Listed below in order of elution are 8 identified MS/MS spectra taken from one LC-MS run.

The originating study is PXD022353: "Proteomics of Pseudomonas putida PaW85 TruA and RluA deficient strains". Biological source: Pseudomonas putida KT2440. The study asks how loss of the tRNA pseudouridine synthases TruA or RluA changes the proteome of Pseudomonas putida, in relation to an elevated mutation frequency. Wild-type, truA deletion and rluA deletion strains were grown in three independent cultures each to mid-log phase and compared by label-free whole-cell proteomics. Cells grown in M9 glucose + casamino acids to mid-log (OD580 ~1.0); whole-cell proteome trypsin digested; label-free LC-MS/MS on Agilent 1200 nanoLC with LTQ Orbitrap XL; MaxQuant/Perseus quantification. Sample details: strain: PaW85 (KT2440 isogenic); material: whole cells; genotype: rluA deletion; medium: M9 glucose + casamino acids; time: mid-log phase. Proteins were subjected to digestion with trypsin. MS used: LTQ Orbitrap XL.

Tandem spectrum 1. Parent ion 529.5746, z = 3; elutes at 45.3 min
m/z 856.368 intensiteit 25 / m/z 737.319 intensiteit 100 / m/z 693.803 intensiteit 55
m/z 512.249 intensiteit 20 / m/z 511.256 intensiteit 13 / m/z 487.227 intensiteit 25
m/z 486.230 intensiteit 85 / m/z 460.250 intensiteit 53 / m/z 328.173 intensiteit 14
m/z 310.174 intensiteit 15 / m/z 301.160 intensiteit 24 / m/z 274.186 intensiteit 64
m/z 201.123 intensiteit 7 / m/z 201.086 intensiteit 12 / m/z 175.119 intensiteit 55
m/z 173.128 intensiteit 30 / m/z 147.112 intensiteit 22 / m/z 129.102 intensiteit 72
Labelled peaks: 147.112 -> y1 +K; 310.174 -> y2 +Y; 856.368 -> y7; 693.803 -> y12 2+; 737.319 -> y13 2+ +S; 201.123 -> b2 +LS; 129.102 -> y1-H2O; 173.128 -> a2
Assignment: LSSDEAKDESSQYK
ID confidence: 0.90
Other candidates: none in contention

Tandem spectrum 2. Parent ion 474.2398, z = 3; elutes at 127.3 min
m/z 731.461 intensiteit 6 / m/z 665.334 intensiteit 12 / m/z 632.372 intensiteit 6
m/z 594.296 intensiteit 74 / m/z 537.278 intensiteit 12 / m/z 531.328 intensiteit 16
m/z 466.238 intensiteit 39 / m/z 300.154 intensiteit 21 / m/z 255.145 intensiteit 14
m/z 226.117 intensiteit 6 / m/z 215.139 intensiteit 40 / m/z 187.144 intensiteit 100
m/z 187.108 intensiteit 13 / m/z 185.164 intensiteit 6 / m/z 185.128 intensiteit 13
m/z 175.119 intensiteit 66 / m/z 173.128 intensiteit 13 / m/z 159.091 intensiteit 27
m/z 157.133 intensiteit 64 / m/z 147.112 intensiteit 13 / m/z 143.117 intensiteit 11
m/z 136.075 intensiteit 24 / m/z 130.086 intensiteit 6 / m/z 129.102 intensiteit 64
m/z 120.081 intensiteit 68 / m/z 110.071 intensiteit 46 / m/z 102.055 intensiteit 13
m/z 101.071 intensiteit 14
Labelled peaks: 175.119 -> y1 +R; 466.238 -> y3 +YQ; 537.278 -> y4 +A; 594.296 -> y5 +G; 665.334 -> y6 +A; 185.128 -> b2 +AI; 300.154 -> b3 +D; 157.133 -> a2; 101.071 -> imm. Q; 102.055 -> imm. E; 136.075 -> imm. Y
Assignment: AIDVIDEAGAYQR
ID confidence: 0.99
Other candidates: none in contention

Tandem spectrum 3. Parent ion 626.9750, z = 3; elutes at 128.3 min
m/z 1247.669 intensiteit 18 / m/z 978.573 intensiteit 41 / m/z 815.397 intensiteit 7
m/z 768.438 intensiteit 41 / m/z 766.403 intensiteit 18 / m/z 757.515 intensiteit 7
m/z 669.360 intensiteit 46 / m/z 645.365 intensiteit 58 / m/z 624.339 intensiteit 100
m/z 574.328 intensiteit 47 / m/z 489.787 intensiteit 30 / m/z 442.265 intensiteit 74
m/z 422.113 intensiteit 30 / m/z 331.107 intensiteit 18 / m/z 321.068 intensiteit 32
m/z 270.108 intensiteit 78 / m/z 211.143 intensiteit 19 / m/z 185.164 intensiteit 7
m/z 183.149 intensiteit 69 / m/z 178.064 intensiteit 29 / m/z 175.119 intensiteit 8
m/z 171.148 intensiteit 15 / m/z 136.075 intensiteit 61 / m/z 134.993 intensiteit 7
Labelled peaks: 669.360 -> y7; 768.438 -> y8 +V; 978.573 -> y10 +PI; 489.787 -> y10 2+; 1247.669 -> y13 +PGD; 624.339 -> y13 2+; 321.068 -> b2 +C(+57.02)C(+57.02); 422.113 -> b3 +T; 270.108 -> int. PGD
Assignment: C(+57.02)C(+57.02)TPIPGDPIVGHLSAGK
ID confidence: 0.90
Other candidates: none in contention

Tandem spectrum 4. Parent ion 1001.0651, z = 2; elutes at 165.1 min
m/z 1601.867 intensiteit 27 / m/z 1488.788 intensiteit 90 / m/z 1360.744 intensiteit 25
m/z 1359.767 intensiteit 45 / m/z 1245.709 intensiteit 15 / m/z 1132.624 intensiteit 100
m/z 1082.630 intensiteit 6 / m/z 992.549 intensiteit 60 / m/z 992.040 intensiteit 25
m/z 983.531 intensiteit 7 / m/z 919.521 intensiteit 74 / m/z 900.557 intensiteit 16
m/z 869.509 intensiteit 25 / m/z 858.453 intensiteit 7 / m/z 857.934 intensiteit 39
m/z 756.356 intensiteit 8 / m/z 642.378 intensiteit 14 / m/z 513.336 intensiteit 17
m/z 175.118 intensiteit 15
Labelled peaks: 175.118 -> y1 +R; 919.521 -> y8; 1132.624 -> y10 +NV; 1245.709 -> y11 +I; 1359.767 -> y12 +N; 1488.788 -> y13 +E; 1601.867 -> y14 +I; 513.336 -> b5; 642.378 -> b6 +E; 869.509 -> b8 +NI; 983.531 -> b9 +N; 1082.630 -> b10 +V; 992.549 -> precursor-NH3 2+
Assignment: KASLIENINVSTTQTLLR
ID confidence: 0.90
Other candidates: none in contention

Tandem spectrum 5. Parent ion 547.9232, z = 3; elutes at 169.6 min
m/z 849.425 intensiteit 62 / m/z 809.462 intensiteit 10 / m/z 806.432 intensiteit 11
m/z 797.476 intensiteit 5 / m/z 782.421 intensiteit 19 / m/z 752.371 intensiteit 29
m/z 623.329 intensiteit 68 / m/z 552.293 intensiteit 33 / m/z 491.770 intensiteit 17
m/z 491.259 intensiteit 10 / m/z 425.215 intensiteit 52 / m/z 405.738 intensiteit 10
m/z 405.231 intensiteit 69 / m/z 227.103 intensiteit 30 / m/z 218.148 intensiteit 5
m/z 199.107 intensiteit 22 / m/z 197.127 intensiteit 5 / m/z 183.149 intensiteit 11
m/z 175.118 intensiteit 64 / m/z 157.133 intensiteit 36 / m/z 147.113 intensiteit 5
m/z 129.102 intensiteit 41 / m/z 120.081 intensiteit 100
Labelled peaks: 175.118 -> y1 +R; 552.293 -> y4 +FMV; 623.329 -> y5 +A; 752.371 -> y6 +E; 849.425 -> y7 +P; 425.215 -> y7 2+; 199.107 -> int. EP-CO; 227.103 -> int. EP; 120.081 -> imm. F
Assignment: TAQESFEPEAFMVR
ID confidence: 0.90
Other candidates: none in contention

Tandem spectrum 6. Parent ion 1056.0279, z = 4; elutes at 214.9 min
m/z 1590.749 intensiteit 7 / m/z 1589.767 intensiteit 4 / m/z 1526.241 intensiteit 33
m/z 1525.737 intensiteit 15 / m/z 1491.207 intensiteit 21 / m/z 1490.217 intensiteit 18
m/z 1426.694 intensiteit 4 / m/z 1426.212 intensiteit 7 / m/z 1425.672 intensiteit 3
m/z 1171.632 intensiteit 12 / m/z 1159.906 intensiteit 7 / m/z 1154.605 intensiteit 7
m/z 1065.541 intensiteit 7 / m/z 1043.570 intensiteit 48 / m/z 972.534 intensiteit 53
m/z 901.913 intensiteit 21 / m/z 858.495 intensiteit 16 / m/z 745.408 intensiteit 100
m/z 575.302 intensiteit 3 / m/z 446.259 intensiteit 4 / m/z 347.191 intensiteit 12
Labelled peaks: 347.191 -> y3 +AEK; 446.259 -> y4 +V; 575.302 -> y5 +E; 745.408 -> y7 +GL; 858.495 -> y8 +I; 972.534 -> y9 +N; 1043.570 -> y10 +A; 1171.632 -> y11 +Q; 901.913 -> b16 2+; 1490.217 -> b28 2+; 1525.737 -> b29 2+ +A; 1589.767 -> b30 2+ +Q; 1154.605 -> y11-NH3; 1526.241 -> b29 2+ 13C
Assignment: SNDEEFESPLRGLDNVILTPHIGGSTAEAQANIGLEVAEK
ID confidence: 0.90
Other candidates: none in contention

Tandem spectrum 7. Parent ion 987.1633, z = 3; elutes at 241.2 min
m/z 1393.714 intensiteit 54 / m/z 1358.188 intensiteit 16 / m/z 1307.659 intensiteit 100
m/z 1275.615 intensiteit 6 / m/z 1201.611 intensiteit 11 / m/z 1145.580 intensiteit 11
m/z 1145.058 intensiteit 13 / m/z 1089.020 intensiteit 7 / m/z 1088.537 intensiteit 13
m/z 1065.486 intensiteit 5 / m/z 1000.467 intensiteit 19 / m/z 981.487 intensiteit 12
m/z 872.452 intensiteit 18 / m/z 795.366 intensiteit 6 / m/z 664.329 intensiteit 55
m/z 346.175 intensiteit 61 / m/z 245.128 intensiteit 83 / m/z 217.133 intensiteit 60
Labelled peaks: 1000.467 -> y9; 1275.615 -> y11 +FK; 1088.537 -> y19 2+; 1145.058 -> y20 2+ +I; 1201.611 -> y21 2+ +L; 1307.659 -> y23 2+ +PD; 1358.188 -> y24 2+ +T; 245.128 -> b2 +PF; 346.175 -> b3 +T; 217.133 -> a2; 981.487 -> precursor-NH3 3+
Assignment: PFTPDLIDEMEVLALFKHDSSQEGIK
ID confidence: 0.90
Other candidates: none in contention

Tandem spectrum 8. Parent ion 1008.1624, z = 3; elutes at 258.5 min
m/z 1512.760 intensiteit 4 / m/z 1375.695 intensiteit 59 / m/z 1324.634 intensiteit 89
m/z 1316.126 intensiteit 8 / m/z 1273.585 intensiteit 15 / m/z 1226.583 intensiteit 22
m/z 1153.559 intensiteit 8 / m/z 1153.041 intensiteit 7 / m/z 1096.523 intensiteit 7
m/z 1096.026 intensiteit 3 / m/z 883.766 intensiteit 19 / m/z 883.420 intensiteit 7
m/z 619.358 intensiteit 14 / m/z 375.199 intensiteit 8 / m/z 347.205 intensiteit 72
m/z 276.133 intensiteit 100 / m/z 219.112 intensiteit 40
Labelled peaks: 619.358 -> y5; 1375.695 -> y12; 1512.760 -> y13 +H; 1096.026 -> y19 2+; 1153.041 -> y20 2+ +N; 1226.583 -> y21 2+ +F; 1324.634 -> y23 2+ +PV; 219.112 -> b2 +FA; 276.133 -> b3 +G; 375.199 -> b4 +V; 1316.126 -> y23-NH3 2+; 347.205 -> a4; 1096.523 -> y19 2+ 13C
Assignment: FAGVPVFNGLTDEYHPTQMIADVLTMR
ID confidence: 0.90
Other candidates: none in contention